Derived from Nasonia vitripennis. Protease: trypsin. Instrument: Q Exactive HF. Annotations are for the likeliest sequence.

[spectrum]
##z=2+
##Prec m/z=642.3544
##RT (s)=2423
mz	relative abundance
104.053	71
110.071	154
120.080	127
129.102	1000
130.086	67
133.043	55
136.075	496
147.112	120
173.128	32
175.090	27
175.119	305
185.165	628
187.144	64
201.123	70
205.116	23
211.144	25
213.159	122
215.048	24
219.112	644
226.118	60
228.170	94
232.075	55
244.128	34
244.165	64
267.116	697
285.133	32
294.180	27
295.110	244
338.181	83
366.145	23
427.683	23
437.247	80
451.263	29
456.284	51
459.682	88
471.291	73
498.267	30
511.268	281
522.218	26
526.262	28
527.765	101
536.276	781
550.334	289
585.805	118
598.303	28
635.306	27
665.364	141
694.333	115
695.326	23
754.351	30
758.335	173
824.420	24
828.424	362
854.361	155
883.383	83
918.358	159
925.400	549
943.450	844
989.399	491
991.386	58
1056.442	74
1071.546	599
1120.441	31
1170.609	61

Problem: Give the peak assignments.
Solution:
m/z 175.119: y(1)+ +R
m/z 437.247: y(3)+ +YV
m/z 550.334: y(4)+ +I
m/z 665.364: y(5)+ +D
m/z 828.424: y(6)+ +Y
m/z 943.450: y(7)+ +D
m/z 1071.546: y(8)+ +K
m/z 536.276: y(8)++
m/z 1170.609: y(9)+ +V
m/z 585.805: y(9)++
m/z 213.159: b(2)+ +IV
m/z 456.284: b(4)+ +KD
m/z 527.765: y(8)-NH3++
m/z 185.165: a(2)+
m/z 228.170: VK internal
m/z 244.128: KD internal
m/z 522.218: KDYD internal
m/z 136.075: Y immonium

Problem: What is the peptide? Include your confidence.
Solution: IVKDYDIYVR
Match probability: 98%

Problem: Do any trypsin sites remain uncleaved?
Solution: Yes, 1: after K3.